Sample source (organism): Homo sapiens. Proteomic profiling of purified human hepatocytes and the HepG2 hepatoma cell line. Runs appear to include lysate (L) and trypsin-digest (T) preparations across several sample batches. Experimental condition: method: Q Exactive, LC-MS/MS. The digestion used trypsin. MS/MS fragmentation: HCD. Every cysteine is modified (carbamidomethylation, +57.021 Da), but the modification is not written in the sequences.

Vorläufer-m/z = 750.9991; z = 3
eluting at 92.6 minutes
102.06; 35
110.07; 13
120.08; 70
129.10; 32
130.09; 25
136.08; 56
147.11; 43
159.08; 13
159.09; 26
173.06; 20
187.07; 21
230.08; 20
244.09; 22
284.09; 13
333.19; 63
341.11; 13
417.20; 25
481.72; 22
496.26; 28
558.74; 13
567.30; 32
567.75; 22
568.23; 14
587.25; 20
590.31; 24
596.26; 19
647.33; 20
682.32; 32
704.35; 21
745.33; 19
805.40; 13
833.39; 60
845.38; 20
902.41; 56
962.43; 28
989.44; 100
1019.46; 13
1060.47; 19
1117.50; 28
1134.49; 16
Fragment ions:
Imm-E: 102.06
Imm-F: 120.08
y1-H2O: 129.10
y1-NH3: 130.09
Imm-Y: 136.08
y1: 147.11
internal-TG: 159.08
Imm-W: 159.09
internal-GD: 173.06
internal-GE: 187.07
internal-GDG: 230.08
internal-GGE: 244.09
y2: 333.19
b8^2+: 417.20
b9^2+: 481.72
y3: 496.26
b11-H2O^2+: 558.74
y4: 567.30
b11^2+: 567.75
b12-H2O^2+: 587.25
b5: 590.31
b12^2+: 596.26
b6: 647.33
y5: 682.32
b7: 704.35
a8: 805.40
b8: 833.39
y6: 845.38
y7: 902.41
b9: 962.43
y8: 989.44
b10: 1019.46
y9: 1060.47
y10: 1117.50
b11: 1134.49
Sequence: FGRQTGGEEGDGASGYDAYWK (prob. 0.99)
Modifications: none
Formula: C98H135N27O35
Calculated mass: 2249.9614 Da
Mass error: +6.3 ppm
Matched intensity: 94%
Measured neutral mass: 2249.975 Da
Residues the ladder does not order: F1-T5